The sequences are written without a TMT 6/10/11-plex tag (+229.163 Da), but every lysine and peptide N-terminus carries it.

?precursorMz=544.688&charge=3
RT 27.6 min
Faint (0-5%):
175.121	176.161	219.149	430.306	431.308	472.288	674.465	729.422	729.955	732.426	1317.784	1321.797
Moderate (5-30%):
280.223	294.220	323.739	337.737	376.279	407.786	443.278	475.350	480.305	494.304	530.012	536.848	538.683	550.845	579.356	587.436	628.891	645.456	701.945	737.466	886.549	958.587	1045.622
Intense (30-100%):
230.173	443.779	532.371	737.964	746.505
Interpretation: KSPDTLGVK [0.99]
Formula: C65[13C]12H133N14[15N]3O20
Calculated mass: 1631.0226 Da
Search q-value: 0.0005
Neutral mass: 1631.042 Da
Identified fragments:
| m/z | ion |
|---|---|
| 230.173 | cleaved tag |
| 294.220 | b1++ |
| 337.737 | b2++ |
| 376.279 | y1 |
| 443.779 | b4++ |
| 475.350 | y2 |
| 494.304 | b5++ |
| 532.371 | y3 |
| 538.683 | prec-H2O+++ |
| 550.845 | b6++ |
| 579.356 | b7++ |
| 587.436 | b1 |
| 628.891 | b8++ |
| 645.456 | y4 |
| 674.465 | b2 |
| 746.505 | y5 |
| 886.549 | b4 |
| 958.587 | y7 |
| 1045.622 | y8 |

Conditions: Peptides were produced with trypsin as the protease. Method used for fragmentation: HCD.